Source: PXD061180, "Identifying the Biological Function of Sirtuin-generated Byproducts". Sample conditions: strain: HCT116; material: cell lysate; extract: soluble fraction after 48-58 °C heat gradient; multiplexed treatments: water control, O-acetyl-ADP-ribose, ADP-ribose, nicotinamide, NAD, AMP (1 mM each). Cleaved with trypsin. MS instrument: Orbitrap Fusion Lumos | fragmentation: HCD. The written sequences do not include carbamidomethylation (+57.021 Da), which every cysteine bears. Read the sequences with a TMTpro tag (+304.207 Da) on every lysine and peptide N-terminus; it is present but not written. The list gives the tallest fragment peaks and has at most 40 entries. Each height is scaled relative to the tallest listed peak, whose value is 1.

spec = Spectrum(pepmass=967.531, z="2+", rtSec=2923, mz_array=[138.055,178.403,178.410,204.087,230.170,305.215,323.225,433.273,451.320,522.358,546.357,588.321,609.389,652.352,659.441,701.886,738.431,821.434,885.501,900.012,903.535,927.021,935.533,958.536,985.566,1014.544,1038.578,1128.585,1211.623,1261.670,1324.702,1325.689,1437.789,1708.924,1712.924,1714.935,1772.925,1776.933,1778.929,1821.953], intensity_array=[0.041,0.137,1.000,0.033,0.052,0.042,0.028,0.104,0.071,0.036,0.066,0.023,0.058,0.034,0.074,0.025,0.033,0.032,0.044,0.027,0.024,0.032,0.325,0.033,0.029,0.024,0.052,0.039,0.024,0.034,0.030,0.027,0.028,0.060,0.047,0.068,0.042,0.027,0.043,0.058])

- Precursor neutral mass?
  1933.047 Da, where the mass equals 2 times (m/z − 1.00728).

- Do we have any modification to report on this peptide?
  Yes, record oxidation on M4.

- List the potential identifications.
  QLLM[Oxidation]NEFESAK
Conf.: 0.99

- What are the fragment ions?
  whole tag (305.215), b1 (433.273), y1 (451.320), y2 (522.358), b2 (546.357), y3 (609.389), b3 (659.441), y4 (738.431), y5 (885.501), precursor-CH4SO^2+ (935.533), b6-CH4SO (985.566), y6 (1014.544), y7 (1128.585), y8-CH4SO (1211.623), b8-CH4SO (1261.670), y9-CH4SO (1324.702), y10-CH4SO (1437.789)

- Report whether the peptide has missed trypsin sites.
  Zero.

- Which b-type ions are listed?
  b1, b2 and b3.

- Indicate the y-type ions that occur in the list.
  y1, y2, y3, y4, y5, y6 and y7.